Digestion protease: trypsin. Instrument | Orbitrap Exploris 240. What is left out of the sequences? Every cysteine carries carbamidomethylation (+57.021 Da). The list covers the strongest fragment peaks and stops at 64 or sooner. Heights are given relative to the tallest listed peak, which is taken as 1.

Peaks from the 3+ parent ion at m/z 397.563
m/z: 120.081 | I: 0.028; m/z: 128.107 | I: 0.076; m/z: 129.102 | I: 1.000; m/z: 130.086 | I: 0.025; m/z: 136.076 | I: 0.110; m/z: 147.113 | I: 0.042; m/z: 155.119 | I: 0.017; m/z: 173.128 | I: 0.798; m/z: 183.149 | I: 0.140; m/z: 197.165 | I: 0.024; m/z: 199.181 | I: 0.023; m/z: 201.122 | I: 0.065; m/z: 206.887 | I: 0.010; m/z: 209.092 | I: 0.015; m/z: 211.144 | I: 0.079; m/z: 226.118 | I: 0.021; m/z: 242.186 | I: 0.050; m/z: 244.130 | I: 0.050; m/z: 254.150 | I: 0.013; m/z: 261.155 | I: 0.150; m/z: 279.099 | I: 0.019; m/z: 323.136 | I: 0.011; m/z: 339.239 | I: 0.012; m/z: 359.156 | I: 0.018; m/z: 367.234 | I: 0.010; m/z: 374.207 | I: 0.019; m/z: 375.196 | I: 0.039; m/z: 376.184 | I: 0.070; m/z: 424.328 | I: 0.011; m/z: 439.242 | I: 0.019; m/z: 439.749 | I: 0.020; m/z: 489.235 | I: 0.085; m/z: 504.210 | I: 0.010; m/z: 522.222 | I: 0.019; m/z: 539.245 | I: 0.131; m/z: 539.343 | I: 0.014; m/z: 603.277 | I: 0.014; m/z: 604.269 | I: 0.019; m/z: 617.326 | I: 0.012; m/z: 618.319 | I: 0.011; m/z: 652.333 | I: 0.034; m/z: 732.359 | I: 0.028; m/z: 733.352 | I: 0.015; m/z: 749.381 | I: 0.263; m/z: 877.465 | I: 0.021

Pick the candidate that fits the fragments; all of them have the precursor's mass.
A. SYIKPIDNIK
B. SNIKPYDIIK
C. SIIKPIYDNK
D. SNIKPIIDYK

C = SIIKPIYDNK. Looking at matched b and y ions, we get 1 for A, 1 for B, 10 for C and 1 for D.

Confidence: very strong, 99%
Explained peaks:
129.102 → y1-H2O
130.086 → y1-NH3
136.076 → imm Y
147.113 → y1
173.128 → a2
183.149 → int. PI-CO
201.122 → b2
211.144 → int. PI
242.186 → int. IK
244.130 → y2-NH3
261.155 → y2
279.099 → int. YD
339.239 → int. IKP
359.156 → y3-NH3
374.207 → int. PIY
375.196 → y6²⁺
376.184 → y3
439.242 → y7²⁺
439.749 → y7²⁺ iso1
489.235 → int. PIYD
522.222 → y4-NH3
539.245 → y4
603.277 → int. PIYDN
652.333 → y5
732.359 → y6-NH3
749.381 → y6
877.465 → y7